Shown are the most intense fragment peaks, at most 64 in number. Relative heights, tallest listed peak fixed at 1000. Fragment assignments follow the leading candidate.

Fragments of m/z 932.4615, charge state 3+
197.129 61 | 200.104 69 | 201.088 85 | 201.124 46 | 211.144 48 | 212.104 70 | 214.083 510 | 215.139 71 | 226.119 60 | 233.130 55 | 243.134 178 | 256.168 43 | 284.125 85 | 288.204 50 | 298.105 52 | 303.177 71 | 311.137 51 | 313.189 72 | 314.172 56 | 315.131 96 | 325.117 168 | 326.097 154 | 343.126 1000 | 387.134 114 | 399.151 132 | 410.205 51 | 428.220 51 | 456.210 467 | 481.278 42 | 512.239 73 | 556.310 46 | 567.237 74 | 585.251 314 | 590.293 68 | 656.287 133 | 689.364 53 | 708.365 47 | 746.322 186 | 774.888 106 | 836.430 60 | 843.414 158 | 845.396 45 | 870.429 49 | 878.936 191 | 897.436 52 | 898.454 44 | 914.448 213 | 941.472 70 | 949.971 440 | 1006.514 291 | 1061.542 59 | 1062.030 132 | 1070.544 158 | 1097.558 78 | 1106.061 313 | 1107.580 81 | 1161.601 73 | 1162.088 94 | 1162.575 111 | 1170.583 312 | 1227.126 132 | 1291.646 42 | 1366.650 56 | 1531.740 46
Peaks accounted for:
ion	m/z
int LT-H2O	197.129
int AQ	200.104
int AE	201.088
b2	214.083
int LT	215.139
int EL	243.134
int LAA	256.168
int AQL	313.189
int AEL	314.172
a3	315.131
b3-H2O	325.117
b3-NH3	326.097
b3	343.126
b4	456.210
b5-H2O	567.237
b5	585.251
b6	656.287
y15^2	774.888
y16^2	843.414
y17-NH3^2	870.429
y17^2	878.936
b8	897.436
y18^2	914.448
y19^2	949.971
y20^2	1006.514
y21-H2O^2	1061.542
y21-NH3^2	1062.030
y21^2	1070.544
y22-NH3^2	1097.558
y22^2	1106.061
y23^2	1170.583
y24^2	1227.126
y25^2	1291.646
y15-NH3	1531.740
Candidate peptides:
1. (fo)-NAELEAQLAAAHSEASGLLTASGERDR (confidence 0.40)
2. something unlisted (confidence 0.60)

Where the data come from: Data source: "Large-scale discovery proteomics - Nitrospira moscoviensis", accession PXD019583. Sample organism: Nitrospira moscoviensis. Sample details: strain: M-1; genome: NZ_CP011801.1; material: cells; medium: NOB mineral salts medium with nitrite; setting: membrane bioreactor, steady state; extract: membrane protein fraction (DDM solubilised). Proteolytic enzyme: trypsin. Source instrument: Q Exactive.